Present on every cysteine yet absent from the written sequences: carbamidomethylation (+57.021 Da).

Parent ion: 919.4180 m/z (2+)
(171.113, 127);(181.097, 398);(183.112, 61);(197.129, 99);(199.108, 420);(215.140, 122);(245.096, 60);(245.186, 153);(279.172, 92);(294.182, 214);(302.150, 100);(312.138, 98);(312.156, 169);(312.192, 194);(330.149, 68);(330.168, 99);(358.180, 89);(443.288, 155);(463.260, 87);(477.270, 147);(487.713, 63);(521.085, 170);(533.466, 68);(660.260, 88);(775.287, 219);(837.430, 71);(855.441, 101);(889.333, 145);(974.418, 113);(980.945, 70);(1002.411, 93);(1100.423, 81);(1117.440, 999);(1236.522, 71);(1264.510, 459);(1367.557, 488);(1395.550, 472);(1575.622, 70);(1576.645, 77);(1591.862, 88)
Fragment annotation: {"245.186": "y_2", "443.288": "y_4", "660.260": "b_6", "775.287": "b_7", "889.333": "b_8", "1002.411": "b_9", "1117.440": "b_10", "1264.510": "b_11", "1395.550": "b_12", "1100.423": "b_10-NH3", "974.418": "a_9", "1236.522": "a_11", "1367.557": "a_12", "171.113": "int. PT-CO", "181.097": "int. PT-H2O", "197.129": "int. TI-H2O", "199.108": "int. PT", "215.140": "int. TI", "294.182": "int. PTI-H2O", "312.138": "int. MPT-H2O", "312.192": "int. PTI", "330.149": "int. MPT"}
Candidate peptides:
- DESRGDDNIDFMPTIL	very high, 99%
Mods: none
Molecular formula: C77H120N20O30S
Backbone bonds with an ion: 8 of 15
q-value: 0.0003
Taxon: Caenorhabditis elegans
Order not shown by the fragments: D1-D6, P13-T14

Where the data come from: The material is from Caenorhabditis elegans. Recorded for this sample: strain: syp-4::ha(ie29); gfp::cosa-1(meIs8); genotype: HA-tagged SYP-4, GFP-tagged COSA-1; material: meiotic nuclei from germline; time: young adult (48 hours after L1); medium: peptone-enriched nematode growth medium with E. coli OP50; treatment: bait: anti-HA antibody (SYP-4::HA); extract: anti-HA immunoprecipitation, in-gel digestion. The protease here was chymotrypsin.